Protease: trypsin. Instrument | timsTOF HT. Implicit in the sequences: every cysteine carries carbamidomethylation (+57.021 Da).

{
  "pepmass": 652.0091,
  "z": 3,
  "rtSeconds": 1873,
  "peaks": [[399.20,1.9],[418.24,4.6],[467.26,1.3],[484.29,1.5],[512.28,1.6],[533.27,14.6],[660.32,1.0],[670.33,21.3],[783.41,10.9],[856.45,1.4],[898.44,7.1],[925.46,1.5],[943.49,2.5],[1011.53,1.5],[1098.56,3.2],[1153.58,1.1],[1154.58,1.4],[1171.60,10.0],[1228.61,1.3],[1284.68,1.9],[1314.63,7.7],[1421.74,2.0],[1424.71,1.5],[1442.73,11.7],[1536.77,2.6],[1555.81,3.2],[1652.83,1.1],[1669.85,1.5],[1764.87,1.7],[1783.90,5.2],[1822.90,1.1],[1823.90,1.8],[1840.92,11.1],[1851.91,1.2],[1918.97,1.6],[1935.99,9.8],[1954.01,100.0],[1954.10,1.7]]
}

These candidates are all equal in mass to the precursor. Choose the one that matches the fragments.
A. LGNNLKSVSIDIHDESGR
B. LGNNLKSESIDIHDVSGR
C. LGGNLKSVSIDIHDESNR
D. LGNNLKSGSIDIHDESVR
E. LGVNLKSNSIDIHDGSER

B. Matched b and y fragment ions: 8 for A, 21 for B, 2 for C, 8 for D and 2 for E.

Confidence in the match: 99%
Fragment annotation:
399.20  b4
418.24  y4
484.29  a5
512.28  b5
533.27  y5
670.33  y6
783.41  y7
856.45  b8
898.44  y8
943.49  b9
1011.53  y9
1098.56  y10
1153.58  b11-H2O
1154.58  b11-NH3
1171.60  b11
1284.68  b12
1314.63  y12
1421.74  b13
1424.71  y13-H2O
1442.73  y13
1536.77  b14
1555.81  y14
1652.83  y15-NH3
1669.85  y15
1783.90  y16
1822.90  y17-H2O
1823.90  y17-NH3
1840.92  y17
1954.01  precursor